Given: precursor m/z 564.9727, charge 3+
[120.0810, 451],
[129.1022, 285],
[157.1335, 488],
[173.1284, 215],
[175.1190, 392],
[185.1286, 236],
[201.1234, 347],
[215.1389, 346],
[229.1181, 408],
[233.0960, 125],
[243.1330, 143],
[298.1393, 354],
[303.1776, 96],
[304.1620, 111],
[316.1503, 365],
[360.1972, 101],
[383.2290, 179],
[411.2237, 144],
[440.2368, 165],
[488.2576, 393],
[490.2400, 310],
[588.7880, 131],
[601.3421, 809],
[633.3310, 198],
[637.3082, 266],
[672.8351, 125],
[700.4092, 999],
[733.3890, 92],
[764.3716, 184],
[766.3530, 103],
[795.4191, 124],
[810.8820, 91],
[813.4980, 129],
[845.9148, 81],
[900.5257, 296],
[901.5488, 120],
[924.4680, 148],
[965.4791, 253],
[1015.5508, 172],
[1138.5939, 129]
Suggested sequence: LAEQITLENQIHQR, 0.99
Modified residues: none; Theoretical neutral mass: 1691.8955 Da; Mass error: +0.5 ppm; Bonds covered: 7 of 13; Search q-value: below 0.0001; Protein: E1A-binding protein p400 (Ep400, Q8CHI8); Observed mass: 1691.896 Da; Residues the ladder does not order: L1-A2, E3-I5, T6-L7, N9-I11
Explained peaks: 157.13 (a2); 175.12 (y1); 185.13 (b2); 303.18 (y2); 440.24 (y3); 795.42 (y6); 924.47 (y7); 1138.59 (y9)
Likely interfering peptide: LDSIVIQQGR, charge 2, m/z 564.82; its peaks: 229.12 (b2); 316.15 (b3); 360.20 (y3); 488.26 (y4); 601.34 (y5); 700.41 (y6); 813.50 (y7); 900.53 (y8); 1015.55 (y9)

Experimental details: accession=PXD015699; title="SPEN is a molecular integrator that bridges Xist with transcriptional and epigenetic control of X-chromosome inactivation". Origin (species): Mus musculus. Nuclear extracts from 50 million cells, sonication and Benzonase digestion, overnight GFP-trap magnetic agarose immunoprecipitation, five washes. Conditions of this sample: material: nuclear extract; extract: GFP-trap immunoprecipitate. enzyme=trypsin. Recorded with HCD fragmentation (instrument: Q Exactive HF-X).